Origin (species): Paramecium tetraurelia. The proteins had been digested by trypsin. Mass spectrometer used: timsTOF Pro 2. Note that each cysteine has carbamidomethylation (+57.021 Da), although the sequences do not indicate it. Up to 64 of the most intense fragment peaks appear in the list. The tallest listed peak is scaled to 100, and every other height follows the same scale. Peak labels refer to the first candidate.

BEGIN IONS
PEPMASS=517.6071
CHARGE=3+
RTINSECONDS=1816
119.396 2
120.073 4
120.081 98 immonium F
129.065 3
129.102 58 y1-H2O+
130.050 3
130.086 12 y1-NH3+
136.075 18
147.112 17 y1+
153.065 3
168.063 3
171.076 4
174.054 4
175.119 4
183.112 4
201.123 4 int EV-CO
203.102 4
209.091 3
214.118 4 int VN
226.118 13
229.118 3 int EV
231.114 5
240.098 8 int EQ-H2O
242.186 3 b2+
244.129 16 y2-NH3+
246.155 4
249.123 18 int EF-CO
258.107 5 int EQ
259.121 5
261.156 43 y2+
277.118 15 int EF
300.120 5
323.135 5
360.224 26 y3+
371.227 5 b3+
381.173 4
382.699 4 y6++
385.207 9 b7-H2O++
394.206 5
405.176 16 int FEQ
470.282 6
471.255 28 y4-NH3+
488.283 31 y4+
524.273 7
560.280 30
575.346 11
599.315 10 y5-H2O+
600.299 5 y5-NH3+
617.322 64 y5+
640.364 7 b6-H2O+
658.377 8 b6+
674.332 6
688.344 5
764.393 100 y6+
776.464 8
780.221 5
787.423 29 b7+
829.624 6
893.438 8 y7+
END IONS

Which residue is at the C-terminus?
Lysine, symbol K.

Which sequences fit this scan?
IKEVSTEFEQVNK (prob. 0.99)

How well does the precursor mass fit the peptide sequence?
The calculated value is m/z 517.6069, and the resulting error is +0.4 ppm.

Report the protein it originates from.
Histidine kinase/HSP90-like ATPase domain-containing protein (GSPATT00027802001, A0BE04), residues 256 to 268 (other genes whose proteins hold it: 4).

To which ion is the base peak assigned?
Peak m/z 764.393 -> y6+: the last 6 residues (FEQVNK), charge 1+.

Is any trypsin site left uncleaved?
1 skipped, after K2.